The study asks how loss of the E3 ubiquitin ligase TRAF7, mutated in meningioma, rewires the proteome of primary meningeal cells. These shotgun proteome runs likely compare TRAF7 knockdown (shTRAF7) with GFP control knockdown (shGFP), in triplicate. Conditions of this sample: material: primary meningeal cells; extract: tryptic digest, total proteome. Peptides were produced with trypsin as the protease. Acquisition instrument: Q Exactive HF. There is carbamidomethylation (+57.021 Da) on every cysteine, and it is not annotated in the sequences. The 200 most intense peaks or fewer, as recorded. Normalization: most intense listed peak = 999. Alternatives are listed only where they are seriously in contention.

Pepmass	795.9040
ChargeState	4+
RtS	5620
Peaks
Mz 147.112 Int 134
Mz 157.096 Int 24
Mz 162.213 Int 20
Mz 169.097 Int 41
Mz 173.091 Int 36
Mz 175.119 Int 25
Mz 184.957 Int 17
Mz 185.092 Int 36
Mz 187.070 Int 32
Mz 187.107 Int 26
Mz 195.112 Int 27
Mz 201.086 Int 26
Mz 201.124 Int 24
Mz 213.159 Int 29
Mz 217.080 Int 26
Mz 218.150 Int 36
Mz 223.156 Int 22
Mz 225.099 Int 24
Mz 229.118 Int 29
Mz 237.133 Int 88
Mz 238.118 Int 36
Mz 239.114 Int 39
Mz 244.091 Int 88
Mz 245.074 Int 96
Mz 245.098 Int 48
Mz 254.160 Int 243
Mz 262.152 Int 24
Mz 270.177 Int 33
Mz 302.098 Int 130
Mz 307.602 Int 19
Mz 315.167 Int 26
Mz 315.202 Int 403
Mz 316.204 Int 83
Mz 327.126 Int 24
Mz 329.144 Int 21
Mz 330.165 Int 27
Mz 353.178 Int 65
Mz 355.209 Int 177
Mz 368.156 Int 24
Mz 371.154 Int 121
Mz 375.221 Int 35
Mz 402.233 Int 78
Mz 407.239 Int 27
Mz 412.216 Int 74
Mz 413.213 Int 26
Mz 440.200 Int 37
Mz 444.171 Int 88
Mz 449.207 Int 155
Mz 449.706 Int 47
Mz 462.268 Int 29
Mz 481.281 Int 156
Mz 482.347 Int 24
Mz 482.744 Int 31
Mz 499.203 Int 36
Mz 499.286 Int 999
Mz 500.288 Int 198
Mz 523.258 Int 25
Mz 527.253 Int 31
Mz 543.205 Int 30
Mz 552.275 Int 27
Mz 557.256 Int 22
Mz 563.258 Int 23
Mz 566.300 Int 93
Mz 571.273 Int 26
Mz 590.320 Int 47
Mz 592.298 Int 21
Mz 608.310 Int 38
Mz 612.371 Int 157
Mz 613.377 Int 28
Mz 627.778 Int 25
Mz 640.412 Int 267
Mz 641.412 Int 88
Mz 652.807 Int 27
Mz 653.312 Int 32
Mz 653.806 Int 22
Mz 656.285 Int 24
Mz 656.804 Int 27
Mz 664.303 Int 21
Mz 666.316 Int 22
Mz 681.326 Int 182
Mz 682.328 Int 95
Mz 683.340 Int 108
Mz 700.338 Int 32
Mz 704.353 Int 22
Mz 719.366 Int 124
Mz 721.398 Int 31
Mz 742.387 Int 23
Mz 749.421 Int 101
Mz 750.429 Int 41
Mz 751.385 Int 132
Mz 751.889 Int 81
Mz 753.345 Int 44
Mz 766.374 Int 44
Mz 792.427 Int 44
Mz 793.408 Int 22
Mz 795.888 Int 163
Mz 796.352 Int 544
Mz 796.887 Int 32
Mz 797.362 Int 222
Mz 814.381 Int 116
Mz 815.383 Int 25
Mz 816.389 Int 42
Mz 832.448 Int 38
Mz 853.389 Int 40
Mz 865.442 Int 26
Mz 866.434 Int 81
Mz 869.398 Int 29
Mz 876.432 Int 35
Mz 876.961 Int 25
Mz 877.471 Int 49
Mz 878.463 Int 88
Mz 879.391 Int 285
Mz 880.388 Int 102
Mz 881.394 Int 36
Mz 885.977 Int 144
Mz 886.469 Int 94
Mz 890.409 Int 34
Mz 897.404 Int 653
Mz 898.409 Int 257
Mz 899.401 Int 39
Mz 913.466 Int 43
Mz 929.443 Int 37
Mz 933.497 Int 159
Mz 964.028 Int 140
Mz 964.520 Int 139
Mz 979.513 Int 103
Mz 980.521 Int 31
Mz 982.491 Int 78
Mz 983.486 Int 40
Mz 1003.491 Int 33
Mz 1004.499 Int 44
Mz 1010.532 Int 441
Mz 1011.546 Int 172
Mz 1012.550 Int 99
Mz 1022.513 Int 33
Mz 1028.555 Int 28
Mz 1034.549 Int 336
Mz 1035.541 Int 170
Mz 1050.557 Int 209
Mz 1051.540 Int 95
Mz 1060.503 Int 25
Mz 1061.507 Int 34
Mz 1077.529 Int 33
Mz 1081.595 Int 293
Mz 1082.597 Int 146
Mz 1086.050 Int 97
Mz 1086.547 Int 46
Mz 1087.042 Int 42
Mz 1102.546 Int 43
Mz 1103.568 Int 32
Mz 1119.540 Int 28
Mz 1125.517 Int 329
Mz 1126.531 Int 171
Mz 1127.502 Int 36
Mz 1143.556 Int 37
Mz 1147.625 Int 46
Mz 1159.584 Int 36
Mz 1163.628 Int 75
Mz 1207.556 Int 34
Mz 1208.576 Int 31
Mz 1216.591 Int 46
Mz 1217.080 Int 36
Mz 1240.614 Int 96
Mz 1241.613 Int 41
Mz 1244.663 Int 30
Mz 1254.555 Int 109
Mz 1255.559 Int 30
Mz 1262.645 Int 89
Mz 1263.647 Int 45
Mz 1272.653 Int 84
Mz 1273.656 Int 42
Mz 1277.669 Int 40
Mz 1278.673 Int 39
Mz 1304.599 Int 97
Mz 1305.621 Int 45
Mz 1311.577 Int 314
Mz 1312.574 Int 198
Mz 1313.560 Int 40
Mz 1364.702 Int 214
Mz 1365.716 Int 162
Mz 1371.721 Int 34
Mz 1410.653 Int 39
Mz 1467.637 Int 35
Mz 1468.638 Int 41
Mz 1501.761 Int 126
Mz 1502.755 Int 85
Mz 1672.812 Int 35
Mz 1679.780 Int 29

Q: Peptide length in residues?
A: The peptide has 30 residues.

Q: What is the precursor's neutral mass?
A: 3179.587 Da, which is the difference m/z − 1.00728 multiplied by 4.

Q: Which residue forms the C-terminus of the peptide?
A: Lysine (K)

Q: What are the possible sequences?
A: RPTPNDDTLDEGVGLVHSNIATEHIPSPAK (prob. 99%)

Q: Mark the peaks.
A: 147.112 [y1], 157.096 [int(GV)], 169.097 [int(PA)], 173.091 [int(AT)], 185.092 [int(PS)], 187.070 [int(EG)], 201.124 [y2-NH3], 213.159 [int(LV)], 217.080 [int(DT)], 218.150 [y2], 225.099 [int(HS)], 229.118 [int(LD)], 237.133 [b2-NH3], 245.074 [int(DE)], 254.160 [b2], 302.098 [int(DEG)], 315.167 [int(SNI)], 315.202 [y3], 316.204 [y3 iso1], 327.126 [int(PND)], 330.165 [int(DTL)], 353.178 [int(PSPA)], 355.209 [b3], 368.156 [int(TEH)], 375.221 [y7++], 402.233 [y4], 407.239 [int(GLVH)], 440.200 [b8-H2O++], 449.207 [b8++], 449.706 [b8++ iso1], 481.281 [y5-H2O], 499.286 [y5], 500.288 [y5 iso1], 543.205 [int(PNDDT)], 563.258 [b10++], 566.300 [b5], 612.371 [y6], 613.377 [y6 iso1], 627.778 [b11++], 656.285 [b12++], 664.303 [b6-NH3], 681.326 [b6], 682.328 [b6 iso1], 742.387 [y14-H2O++], 749.421 [y7], 750.429 [y7 iso1], 751.385 [y14++], 751.889 [y14++ iso1], 792.427 [y15-NH3++], 876.961 [y17-H2O++], 877.471 [y17-NH3++], 878.463 [y8], 879.391 [b8-H2O], 880.388 [b8-H2O iso1], 881.394 [b8-H2O iso2], 885.977 [y17++], 897.404 [b8], 898.409 [b8 iso1], 964.028 [y19++], 979.513 [y9], 980.521 [y9 iso1], 1028.555 [y20++], 1050.557 [y10], 1077.529 [y21-NH3++], 1086.050 [y21++], 1086.547 [y21++ iso1], 1087.042 [y21++ iso2], 1125.517 [b10], 1143.556 [b22-NH3++], 1163.628 [y11], 1207.556 [b23-H2O++], 1216.591 [b23++], 1254.555 [b11], 1255.559 [b11 iso1], 1277.669 [y12], 1278.673 [y12 iso1], 1311.577 [b12], 1312.574 [b12 iso1], 1364.702 [y13], 1365.716 [y13 iso1], 1410.653 [b13], 1467.637 [b14], 1468.638 [b14 iso1], 1501.761 [y14], 1502.755 [y14 iso1]

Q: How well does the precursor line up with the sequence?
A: The mass error is +0.7 ppm, as the calculated m/z is 795.9035.

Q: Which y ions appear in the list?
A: y1, y2, y3, y4, y5, y6, y7, y8, y9, y10, y11, y12, y13, y14, y17, y19, y20 and y21.

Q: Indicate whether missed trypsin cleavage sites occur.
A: Missed cleavages: none.